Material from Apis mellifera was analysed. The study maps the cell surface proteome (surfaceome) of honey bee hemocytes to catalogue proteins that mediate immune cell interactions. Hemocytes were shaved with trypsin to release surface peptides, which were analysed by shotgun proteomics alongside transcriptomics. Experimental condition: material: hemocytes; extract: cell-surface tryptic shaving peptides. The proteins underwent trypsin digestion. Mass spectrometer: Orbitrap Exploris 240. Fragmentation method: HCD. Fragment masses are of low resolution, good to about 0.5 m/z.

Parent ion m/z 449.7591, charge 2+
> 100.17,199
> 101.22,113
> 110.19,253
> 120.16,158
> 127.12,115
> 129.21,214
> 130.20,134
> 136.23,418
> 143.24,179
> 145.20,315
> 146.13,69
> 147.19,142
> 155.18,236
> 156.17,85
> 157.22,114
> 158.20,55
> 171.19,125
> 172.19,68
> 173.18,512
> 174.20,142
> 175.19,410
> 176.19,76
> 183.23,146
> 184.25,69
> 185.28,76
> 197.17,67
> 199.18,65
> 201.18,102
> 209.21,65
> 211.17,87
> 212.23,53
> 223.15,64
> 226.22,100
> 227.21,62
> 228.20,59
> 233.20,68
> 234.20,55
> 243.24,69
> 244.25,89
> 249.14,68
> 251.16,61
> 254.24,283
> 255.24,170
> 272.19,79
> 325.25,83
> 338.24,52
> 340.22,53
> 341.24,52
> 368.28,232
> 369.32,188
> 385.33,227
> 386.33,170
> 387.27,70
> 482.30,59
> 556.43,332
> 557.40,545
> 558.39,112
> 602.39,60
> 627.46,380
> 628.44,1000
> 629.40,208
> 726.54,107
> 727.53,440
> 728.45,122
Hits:
* ATVAGNPIR 0.99
Matched intensity: 33%
Bond coverage: 5 of 8
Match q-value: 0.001
Measured neutral mass: 897.504 Da
Marked peaks: a2 = 145.20 | b2-H2O = 155.18 | y1-H2O = 157.22 | b2 = 173.18 | y1 = 175.19 | a3 = 244.25 | b3-H2O = 254.24 | b3 = 272.19 | b4-H2O = 325.25 | y3-NH3 = 368.28 | y3 = 385.33 | y4-NH3 = 482.30 | y5 = 556.43 | y6 = 627.46 | y7 = 726.54